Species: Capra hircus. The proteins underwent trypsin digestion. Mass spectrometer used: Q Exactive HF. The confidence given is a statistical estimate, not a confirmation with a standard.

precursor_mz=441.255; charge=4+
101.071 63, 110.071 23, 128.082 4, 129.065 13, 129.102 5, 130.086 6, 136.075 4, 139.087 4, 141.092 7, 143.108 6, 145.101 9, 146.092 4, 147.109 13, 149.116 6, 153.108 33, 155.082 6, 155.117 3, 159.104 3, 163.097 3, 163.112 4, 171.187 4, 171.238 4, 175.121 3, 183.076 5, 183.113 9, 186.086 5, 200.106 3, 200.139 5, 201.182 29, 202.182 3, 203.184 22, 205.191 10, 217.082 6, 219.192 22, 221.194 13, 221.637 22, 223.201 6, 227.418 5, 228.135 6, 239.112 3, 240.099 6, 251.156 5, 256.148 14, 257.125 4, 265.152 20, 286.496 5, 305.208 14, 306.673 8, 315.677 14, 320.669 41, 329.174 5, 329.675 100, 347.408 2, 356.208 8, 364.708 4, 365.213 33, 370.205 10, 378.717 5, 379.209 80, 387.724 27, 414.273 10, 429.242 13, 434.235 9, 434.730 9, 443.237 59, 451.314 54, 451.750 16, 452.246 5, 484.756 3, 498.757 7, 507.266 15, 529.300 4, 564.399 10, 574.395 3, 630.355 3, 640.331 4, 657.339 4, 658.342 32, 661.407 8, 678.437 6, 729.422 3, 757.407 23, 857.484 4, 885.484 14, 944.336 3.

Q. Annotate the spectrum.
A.
mz,ion
329.68,b3²⁺
379.21,b4²⁺
101.07,immonium Q
443.24,b5²⁺
451.31,y1
320.67,b3-H2O²⁺
658.34,b3
757.41,b4
110.07,immonium H
221.64,b1²⁺
265.15,b2²⁺
507.27,b6²⁺
305.21,whole tag
256.15,b2-H2O²⁺
564.40,y2
370.21,b4-H2O²⁺
414.27,a1
434.24,b5-H2O²⁺
498.76,b6-NH3²⁺
228.14,internal-VQ
217.08,internal-SE
678.44,y3
186.09,internal-AN
200.14,internal-VQ-CO
257.13,internal-QQ
529.30,b2
640.33,b3-H2O

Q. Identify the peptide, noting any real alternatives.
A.
- [+304.2054]-HSEVQQANLK[+304.2054] - 99%

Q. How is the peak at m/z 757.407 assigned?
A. m/z 757.407 is labelled b4, which refers to the first 4 residues (HSEV), charge 1+.